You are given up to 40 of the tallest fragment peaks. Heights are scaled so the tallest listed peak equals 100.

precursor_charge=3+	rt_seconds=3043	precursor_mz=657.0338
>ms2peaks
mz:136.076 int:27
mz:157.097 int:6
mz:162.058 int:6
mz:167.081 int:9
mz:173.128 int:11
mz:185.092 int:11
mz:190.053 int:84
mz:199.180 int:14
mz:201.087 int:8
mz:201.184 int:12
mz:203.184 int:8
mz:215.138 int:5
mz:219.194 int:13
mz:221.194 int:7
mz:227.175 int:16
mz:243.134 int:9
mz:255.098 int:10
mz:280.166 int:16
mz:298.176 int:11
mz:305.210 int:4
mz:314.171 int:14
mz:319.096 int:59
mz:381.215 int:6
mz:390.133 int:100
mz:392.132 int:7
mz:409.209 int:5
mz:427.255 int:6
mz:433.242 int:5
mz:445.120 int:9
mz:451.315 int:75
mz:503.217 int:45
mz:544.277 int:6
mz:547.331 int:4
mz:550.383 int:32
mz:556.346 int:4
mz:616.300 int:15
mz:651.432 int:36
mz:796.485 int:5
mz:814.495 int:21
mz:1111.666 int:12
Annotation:
y1 +K[iTRAQ8plex] 451.315
y2 +V 550.383
y3 +T 651.432
y4 +Y 814.495
y7 +PSL 1111.666
b1 +[Acetyl]-M[Oxidation] 190.053
b2 +E 319.096
b3 +A 390.133
b4 +L 503.217
b5 +I 616.300
y4-H2O 796.485
y7-H2O++ 547.331
b2-CH4SO 255.098
a1 162.058
int PS-CO 157.097
int PS-H2O 167.081
int PS 185.092
int LI-CO 199.180
int EA 201.087
int LE-CO 215.138
int LI 227.175
int LE 243.134
int PSL-H2O 280.166
int PSL 298.176
int EAL 314.171
int EALI 427.255
immonium Y 136.076
cleaved tag 305.210
Putative IDs: {"[Acetyl]-M[Oxidation]EALILEPSLYTVK[iTRAQ8plex]": "99%"}
Modifications: acetylation on the N-terminus, oxidation on M1 and an iTRAQ 8-plex tag on K14
Theoretical neutral mass: 1968.0796 Da
Error: -0.0 ppm
Matched intensity: 88%
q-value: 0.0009
Protein match: Coatomer subunit zeta (Copz1, A0A8I6A7F9)
Observed mass: 1968.080 Da
Residues the ladder does not order: L6-E7, P8-L10

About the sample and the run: The sample material stems from Rattus rattus. Sample conditions: material: INS-1E insulinoma cells; strain: INS-1E. Proteins were cut into peptides with trypsin. Fragmentation by HCD; spectra measured on LTQ Orbitrap Velos.